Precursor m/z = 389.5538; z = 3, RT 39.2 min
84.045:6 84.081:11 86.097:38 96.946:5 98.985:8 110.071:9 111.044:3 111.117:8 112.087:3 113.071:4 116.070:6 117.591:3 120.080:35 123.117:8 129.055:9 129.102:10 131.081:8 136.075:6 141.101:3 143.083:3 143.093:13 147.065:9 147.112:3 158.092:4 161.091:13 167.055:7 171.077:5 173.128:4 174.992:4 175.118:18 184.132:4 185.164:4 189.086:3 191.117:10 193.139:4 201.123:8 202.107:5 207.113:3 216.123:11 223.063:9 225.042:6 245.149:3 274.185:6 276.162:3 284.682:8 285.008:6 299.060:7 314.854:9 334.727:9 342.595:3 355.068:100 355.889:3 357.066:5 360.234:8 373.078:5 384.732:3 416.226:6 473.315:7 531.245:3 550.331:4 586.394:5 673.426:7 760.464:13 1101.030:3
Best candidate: TSAFSSLIGKR (confidence 99%)
Modified residues: none
Calculated mass: 1165.6455 Da
Mass error: -5.1 ppm
Share of listed intensity explained: 31%
Bonds covered: 7 of 10
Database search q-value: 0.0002
Protein's organism: Nitrospira moscoviensis
Order taken from the database: T1-S2, A3-F4, G9-K10
Matched peaks:
m/z 84.081: Imm-K-NH3
m/z 86.097: Imm-L/I
m/z 112.087: Imm-R-NH3
m/z 120.080: Imm-F
m/z 158.092: y1-NH3
m/z 161.091: a2
m/z 171.077: b2-H2O
m/z 175.118: y1
m/z 189.086: b2
m/z 360.234: y3
m/z 473.315: y4
m/z 586.394: y5
m/z 673.426: y6
m/z 760.464: y7

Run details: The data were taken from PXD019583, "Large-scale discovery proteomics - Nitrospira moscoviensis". The sample is from Nitrospira moscoviensis. Conditions of this sample: run type: fraction series; strain: M-1; genome: NZ_CP011801.1; material: cells; medium: NOB mineral salts medium with nitrite; setting: membrane bioreactor, steady state; extract: soluble protein fraction, high pH reversed-phase fractionated; fraction: high pH fraction 6. Proteins were cut into peptides with trypsin. Instrument for these spectra: Q Exactive.